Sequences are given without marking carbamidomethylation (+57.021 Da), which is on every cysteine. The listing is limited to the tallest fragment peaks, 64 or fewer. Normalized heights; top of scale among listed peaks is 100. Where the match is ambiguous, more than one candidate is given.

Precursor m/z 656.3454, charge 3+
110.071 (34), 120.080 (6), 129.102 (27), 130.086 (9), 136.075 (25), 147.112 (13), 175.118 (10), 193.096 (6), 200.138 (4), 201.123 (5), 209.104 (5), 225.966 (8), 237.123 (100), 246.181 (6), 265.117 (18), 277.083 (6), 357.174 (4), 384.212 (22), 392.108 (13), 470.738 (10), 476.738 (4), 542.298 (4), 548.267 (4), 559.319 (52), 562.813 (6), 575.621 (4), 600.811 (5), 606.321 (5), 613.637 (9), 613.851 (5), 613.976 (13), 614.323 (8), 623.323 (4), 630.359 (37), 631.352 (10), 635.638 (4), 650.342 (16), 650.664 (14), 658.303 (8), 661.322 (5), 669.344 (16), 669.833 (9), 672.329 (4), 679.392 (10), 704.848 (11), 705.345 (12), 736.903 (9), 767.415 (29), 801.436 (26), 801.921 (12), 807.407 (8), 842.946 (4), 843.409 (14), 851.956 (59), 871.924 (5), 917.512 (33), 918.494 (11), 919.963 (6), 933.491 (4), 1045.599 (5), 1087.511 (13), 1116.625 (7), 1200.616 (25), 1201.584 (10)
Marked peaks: y5 = 559.319 | y6 = 630.359 | immonium H = 110.071 | y7 = 767.415 | b10 = 1200.616 | y7++ = 384.212 | b11++ = 669.344 | parent-H2O+++ = 650.342 | parent-NH3+++ = 650.664 | b7 = 843.409 | b9 = 1087.511 | b12++ M+1 = 705.345 | b12++ = 704.848 | y1 = 175.118 | b8++ = 470.738 | y14++ = 807.407 | y10++ = 562.813 | y16++ = 919.963 | immonium F = 120.080 | y11++ = 606.321 | b10++ = 600.811 | y5-NH3 = 542.298
Shortlist:
1) KPQCEISPFLHAPSSLR, almost certain, 99%
Elemental formula: C87H139N25O25S | Theoretical neutral mass: 1966.0095 Da | Matched intensity: 40% | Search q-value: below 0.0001 | Order not shown by the fragments: P2-Q3, C4-I6, P13-L16

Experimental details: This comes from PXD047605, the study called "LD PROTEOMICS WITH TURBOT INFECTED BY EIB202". Species sampled: Scophthalmus maximus. The sample: material: liver lipid droplets; time: 48 hours post-injection; treatment: PBS injection (control). The digesting enzyme was trypsin. Spectra were recorded on Q Exactive HF using HCD fragmentation.